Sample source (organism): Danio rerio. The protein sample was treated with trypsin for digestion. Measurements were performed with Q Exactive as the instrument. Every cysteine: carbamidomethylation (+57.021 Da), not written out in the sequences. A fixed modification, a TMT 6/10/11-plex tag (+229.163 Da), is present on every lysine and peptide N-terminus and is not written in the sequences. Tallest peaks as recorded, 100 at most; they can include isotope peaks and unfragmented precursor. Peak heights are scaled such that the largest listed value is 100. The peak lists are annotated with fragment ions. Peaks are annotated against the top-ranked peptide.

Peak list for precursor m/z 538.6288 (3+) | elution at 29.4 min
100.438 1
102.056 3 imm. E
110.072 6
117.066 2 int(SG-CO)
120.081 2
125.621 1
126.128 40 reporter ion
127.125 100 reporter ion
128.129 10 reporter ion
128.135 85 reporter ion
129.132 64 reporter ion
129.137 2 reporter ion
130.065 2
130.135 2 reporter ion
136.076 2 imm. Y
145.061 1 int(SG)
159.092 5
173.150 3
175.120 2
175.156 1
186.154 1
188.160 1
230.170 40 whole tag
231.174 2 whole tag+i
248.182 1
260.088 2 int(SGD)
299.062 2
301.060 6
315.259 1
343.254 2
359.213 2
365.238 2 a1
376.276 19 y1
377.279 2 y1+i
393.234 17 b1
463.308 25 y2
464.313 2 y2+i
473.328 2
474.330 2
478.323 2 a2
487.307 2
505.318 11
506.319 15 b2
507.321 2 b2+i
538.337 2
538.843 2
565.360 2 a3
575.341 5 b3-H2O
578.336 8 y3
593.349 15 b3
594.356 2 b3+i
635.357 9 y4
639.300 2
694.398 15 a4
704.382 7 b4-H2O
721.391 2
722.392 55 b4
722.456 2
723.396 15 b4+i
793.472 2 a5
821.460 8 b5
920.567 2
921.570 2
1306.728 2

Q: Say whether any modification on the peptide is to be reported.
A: None to report.

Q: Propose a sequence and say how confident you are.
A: YLSEVASGDSK (confidence 90%); else YLSEVSAGDSK (confidence 10%)
These differ by one swap of neighbours.

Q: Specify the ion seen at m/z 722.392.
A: The ion b4 gives the peak at m/z 722.392; it corresponds to the first 4 residues (YLSE), charge 1+.

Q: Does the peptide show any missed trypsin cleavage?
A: None present.